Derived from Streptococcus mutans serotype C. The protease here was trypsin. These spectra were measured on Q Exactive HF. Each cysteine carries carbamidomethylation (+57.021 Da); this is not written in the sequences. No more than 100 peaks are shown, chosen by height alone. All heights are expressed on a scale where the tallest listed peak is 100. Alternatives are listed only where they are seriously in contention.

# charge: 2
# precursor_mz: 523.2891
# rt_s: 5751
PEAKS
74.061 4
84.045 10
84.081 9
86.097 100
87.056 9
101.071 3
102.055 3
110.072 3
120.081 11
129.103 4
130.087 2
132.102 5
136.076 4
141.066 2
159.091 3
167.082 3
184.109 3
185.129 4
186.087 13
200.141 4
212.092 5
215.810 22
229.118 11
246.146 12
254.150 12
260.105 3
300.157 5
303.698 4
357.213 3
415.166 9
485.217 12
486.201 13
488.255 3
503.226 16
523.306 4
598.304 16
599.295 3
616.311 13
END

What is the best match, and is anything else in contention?
#1 QMTAAIIANL, probability 0.99

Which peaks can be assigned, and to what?
mz,ion
74.061,T immonium
84.045,Q-NH3 immonium
86.097,L/I immonium
87.056,N immonium
101.071,a1
132.102,y1
185.129,AI internal
186.087,AN internal
229.118,y2-NH3
246.146,y2
260.105,b2
300.157,y3-NH3
357.213,TAAI internal
415.166,b4-NH3
485.217,b5-H2O
486.201,b5-NH3
503.226,b5
598.304,b6-H2O
616.311,b6

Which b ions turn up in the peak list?
b2, b5 and b6.

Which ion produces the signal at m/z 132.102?
You are looking at y1 at m/z 132.102, which corresponds to the last residue (L), charge 1+.